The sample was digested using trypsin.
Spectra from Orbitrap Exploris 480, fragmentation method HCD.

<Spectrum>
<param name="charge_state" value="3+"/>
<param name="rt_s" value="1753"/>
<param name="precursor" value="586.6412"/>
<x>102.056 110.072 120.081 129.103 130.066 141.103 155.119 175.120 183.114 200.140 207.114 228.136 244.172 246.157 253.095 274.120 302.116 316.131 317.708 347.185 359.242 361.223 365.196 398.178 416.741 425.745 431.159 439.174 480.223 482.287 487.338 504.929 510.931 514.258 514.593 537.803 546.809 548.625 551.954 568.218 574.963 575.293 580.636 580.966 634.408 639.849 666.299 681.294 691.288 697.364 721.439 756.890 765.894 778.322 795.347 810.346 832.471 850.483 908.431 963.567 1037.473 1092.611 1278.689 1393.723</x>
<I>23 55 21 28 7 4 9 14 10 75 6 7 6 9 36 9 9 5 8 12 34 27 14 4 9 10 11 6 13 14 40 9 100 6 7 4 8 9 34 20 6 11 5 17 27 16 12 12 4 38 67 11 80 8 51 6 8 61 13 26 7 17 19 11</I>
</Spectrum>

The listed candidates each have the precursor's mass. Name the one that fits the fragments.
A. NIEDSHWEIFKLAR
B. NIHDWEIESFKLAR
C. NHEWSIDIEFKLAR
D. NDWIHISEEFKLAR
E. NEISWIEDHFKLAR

B
Matched b and y fragment ions: 10 for A, 28 for B, 8 for C, 11 for D and 8 for E.

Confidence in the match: very strong, 99%
Marked peaks:
102.06 → immonium E
110.07 → immonium H
120.08 → immonium F
175.12 → y1+
200.14 → a2+
228.14 → b2+
244.17 → y4++
246.16 → y2+
253.10 → internal HD
274.12 → internal DW-CO
302.12 → internal DW
316.13 → internal WE
317.71 → y5++
347.19 → b3-H2O+
359.24 → y3+
361.22 → y6++
365.20 → b3+
398.18 → b6++
416.74 → y7-H2O++
425.75 → y7++
431.16 → internal DWE
439.17 → internal HDW
480.22 → b4+
482.29 → y8++
487.34 → y4+
510.93 → y12+++
537.80 → y9-H2O++
546.81 → y9++
548.63 → y13+++
568.22 → internal HDWE
580.64 → precursor-H2O+++
580.97 → precursor-NH3+++
634.41 → y5+
639.85 → y10++
666.30 → b5+
697.36 → y11++
721.44 → y6+
765.89 → y12++
778.32 → b6-NH3+
795.35 → b6+
832.47 → y7-H2O+
850.48 → y7+
908.43 → b7+
963.57 → y8+
1037.47 → b8+
1092.61 → y9+
1278.69 → y10+
1393.72 → y11+